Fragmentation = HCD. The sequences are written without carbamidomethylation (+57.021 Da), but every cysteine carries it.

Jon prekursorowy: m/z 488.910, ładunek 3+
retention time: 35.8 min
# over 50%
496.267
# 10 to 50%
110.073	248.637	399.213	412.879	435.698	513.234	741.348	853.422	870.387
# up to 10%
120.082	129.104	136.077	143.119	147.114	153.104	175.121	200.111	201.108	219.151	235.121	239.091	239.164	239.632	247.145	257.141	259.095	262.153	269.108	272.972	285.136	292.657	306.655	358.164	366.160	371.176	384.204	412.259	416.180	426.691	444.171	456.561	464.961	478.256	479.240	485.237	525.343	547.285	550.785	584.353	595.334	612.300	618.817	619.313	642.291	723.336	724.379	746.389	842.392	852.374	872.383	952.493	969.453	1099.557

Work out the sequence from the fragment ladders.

Taking the precursor at m/z 488.910 with its charge of 3+, we get a neutral mass of 1463.708 Da.

Beginning at water plus a proton (19.018), read the y ions from the C-terminus:
y1 175.121: +156.103 = R
y2 262.153: +87.032 = S
y3 399.213: +137.060 = H
y4 496.267: +97.054 = P
y5 595.334: +99.067 = V
y6 724.379: +129.045 = E
y7 853.422: +129.043 = E
y8 952.493: +99.071 = V
y9 1099.557: +147.064 = F
From the end of the y ladder to the whole peptide (MH+): 365.16 = a gap, left open

b ions read from the N-terminal end; the starting point is a proton (1.007):
b(n) 366.160: +365.153 = a gap, left open
b(n) 513.234: +147.074 = F
b(n) 612.300: +99.066 = V
b(n) 741.348: +129.048 = E
b(n) 870.387: +129.039 = E
b(n) 969.453: +99.066 = V

What the steps support is (365.153 Da)FVEEVPHSR; they leave the rest open.

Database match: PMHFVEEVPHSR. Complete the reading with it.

The gap of 365.153 is PMH, calculated 365.152.
Its calculated mass is 1463.698 Da, and the precursor gives 1463.708.

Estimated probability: 99%
Peak labels: y4 at 496.267, y4++ at 248.637, b7 at 870.387, imm. H at 110.073, y3 at 399.213, b7++ at 435.698, y7 at 853.422, b6 at 741.348, b4 at 513.234, y10+++ at 412.879, imm. F at 120.082, b3 at 366.160, int(PH) at 235.121, y5 at 595.334, y8 at 952.493, y2 at 262.153, int(HF) at 285.136, b5 at 612.300, y6 at 724.379, a2 at 201.108, b6++ at 371.176, y10++ isotope at 619.313, y1 at 175.121, int(FV-CO) at 219.151, y3++ at 200.111, y4-NH3 at 479.240, int(HF-CO) at 257.141, y9 at 1099.557, y10++ at 618.817, int(MH) at 269.108, b7-H2O at 852.374, a7 at 842.392, y4-H2O++ at 239.632, int(EE) at 259.095, int(VEE) at 358.164, b8++ at 485.237, b6-H2O at 723.336, b8 at 969.453, b5++ at 306.655, y4-H2O at 478.256, int(MHF) at 416.180, y11+++ at 456.561, int(FV) at 247.145, int(HFV) at 384.204, b7-H2O++ at 426.691